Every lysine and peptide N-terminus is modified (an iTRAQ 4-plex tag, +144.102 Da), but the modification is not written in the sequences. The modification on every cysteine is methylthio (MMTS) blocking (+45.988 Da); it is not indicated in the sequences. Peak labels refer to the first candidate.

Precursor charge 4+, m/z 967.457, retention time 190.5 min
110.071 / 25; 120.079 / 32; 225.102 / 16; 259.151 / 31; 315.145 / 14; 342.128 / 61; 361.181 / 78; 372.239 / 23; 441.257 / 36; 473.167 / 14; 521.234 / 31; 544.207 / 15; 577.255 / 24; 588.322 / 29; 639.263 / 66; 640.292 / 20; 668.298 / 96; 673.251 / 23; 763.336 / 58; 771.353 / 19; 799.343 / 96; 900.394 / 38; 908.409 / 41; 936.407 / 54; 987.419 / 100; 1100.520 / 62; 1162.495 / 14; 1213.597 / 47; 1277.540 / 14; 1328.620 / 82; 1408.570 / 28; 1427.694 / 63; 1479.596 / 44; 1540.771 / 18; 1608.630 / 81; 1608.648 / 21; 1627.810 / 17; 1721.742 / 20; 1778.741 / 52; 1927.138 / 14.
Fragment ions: 361.181 [y3+ +GER]; 577.255 [y5+ +TD]; 763.336 [y6+ +W]; 900.394 [y7+ +H]; 987.419 [y8+ +S]; 1100.520 [y9+ +I]; 1213.597 [y10+ +I]; 1328.620 [y11+ +D]; 1427.694 [y12+ +V]; 1540.771 [y13+ +L]; 1627.810 [y14+ +S]; 259.151 [b1+ +N]; 372.239 [b2+ +I]; 521.234 [b3+ +C]; 668.298 [b4+ +F]; 799.343 [b5+ +M]; 936.407 [b6+ +H]; 1162.495 [b8+ +PE]; 1277.540 [b9+ +D]; 639.263 [b9++]; 1408.570 [b10+ +M]; 1479.596 [b11+ +A]; 1608.648 [b12+ +E]; 1721.742 [b13+ +L]; 1778.741 [b14+ +G]; 908.409 [a6+]; 342.128 [int PED]; 473.167 [int PEDM]; 544.207 [int PEDMA]; 673.251 [int PEDMAE]; 110.071 [Imm-H]; 120.079 [Imm-F]
Possible identities: {"NICFMHPEDMAELGFAENSLVDIISHWTDGER": "99%"}
Mods: only the fixed ones | Monoisotopic mass: 3865.7330 Da | Bonds covered: 24 of 31 | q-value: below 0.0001 | Protein match: CbbBc protein (DN052_07920, A0A2W1K411) | Precursor neutral mass: 3865.799 Da | Residues the ladder does not order: P7-E8, F15-N18, T28-D29, G30-R32

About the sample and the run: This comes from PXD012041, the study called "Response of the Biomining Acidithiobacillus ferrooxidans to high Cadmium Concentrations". Sample organism: Acidithiobacillus ferrooxidans ATCC 53993. Sample details: strain: ATCC 53993; material: cells; itraq mix: control (114), adapted to 100 mM CdSO4 (115), 60 min shock in 75 mM CdSO4 (116). Digestion of the proteins employed trypsin. Instrument for these spectra: TripleTOF 5600.